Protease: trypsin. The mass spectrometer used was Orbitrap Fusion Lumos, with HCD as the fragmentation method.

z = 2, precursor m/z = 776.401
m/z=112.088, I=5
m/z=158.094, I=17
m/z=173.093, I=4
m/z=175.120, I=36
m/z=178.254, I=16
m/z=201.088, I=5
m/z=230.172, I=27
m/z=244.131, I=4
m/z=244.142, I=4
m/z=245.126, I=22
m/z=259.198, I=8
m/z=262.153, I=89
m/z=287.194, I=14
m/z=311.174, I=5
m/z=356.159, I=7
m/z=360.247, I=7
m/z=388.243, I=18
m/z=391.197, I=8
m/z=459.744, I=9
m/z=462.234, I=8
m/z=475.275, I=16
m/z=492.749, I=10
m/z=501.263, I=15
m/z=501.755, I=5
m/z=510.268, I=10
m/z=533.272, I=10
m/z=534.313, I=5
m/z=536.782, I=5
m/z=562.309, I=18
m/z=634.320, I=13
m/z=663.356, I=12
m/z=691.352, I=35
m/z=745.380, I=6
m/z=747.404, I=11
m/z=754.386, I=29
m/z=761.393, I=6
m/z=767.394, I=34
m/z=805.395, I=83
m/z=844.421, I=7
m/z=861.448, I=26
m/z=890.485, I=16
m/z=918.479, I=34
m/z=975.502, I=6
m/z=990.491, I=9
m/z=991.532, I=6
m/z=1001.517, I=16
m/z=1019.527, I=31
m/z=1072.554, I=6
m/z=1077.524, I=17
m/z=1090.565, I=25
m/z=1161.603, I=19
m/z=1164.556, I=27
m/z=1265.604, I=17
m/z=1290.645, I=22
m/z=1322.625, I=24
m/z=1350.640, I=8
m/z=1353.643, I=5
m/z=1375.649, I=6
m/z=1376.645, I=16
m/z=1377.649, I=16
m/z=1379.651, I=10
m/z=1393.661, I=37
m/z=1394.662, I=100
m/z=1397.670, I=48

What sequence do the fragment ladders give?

The precursor has m/z 776.401 and charge 2+, which gives a neutral mass of 1550.787 Da.

y ladder, read from the C-terminal end, beginning with water plus a proton (19.018):
y1 175.120: +156.102 = R
y2 262.153: +87.033 = S
y3 391.197: +129.044 = E
y4 462.234: +71.037 = A
y5 533.272: +71.038 = A
y6 634.320: +101.048 = T
y7 747.404: +113.084 = L/I
y8 861.448: +114.044 = N
y9 990.491: +129.043 = E
y10 1077.524: +87.033 = S
y11 1164.556: +87.032 = S
y12 1265.604: +101.048 = T
Last y ion to whole peptide (MH+): 286.19 = G with the terminal +229.16

b ladder, starting at 1.007 for a proton, read from the N-terminus:
b1 287.194: +286.187 = G with the terminal +229.16
b2 388.243: +101.049 = T
b3 475.275: +87.032 = S
b4 562.309: +87.034 = S
b5 691.352: +129.043 = E
b6 805.395: +114.043 = N
b7 918.479: +113.084 = L/I
b8 1019.527: +101.048 = T
b9 1090.565: +71.038 = A
b10 1161.603: +71.038 = A
b11 1290.645: +129.042 = E
Delta mass, final b ion to full peptide (MH+ minus water): 243.14 = perhaps R + S (order unknown)

Matched to [+229.1629]-GTSSENLTAAESR, 1550.774 Da calc. Telling L from I takes more than these masses.

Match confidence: very high, 99%
Annotation:
* 112.088 = imm. R-NH3
* 158.094 = y1-NH3+
* 173.093 = int TA
* 175.120 = y1+
* 201.088 = int AE
* 230.172 = tag ion
* 244.131 = int TAA
* 244.142 = y2-H2O+
* 245.126 = y2-NH3+
* 259.198 = a1+
* 262.153 = y2+
* 287.194 = b1+
* 360.247 = a2+
* 388.243 = b2+
* 391.197 = y3+
* 462.234 = y4+
* 475.275 = b3+
* 533.272 = y5+
* 534.313 = a4+
* 562.309 = b4+
* 634.320 = y6+
* 663.356 = a5+
* 691.352 = b5+
* 747.404 = y7+
* 767.394 = parent-H2O++
* 805.395 = b6+
* 844.421 = y8-NH3+
* 861.448 = y8+
* 890.485 = a7+
* 918.479 = b7+
* 990.491 = y9+
* 991.532 = a8+
* 1001.517 = b8-H2O+
* 1019.527 = b8+
* 1072.554 = b9-H2O+
* 1077.524 = y10+
* 1090.565 = b9+
* 1161.603 = b10+
* 1164.556 = y11+
* 1265.604 = y12+
* 1290.645 = b11+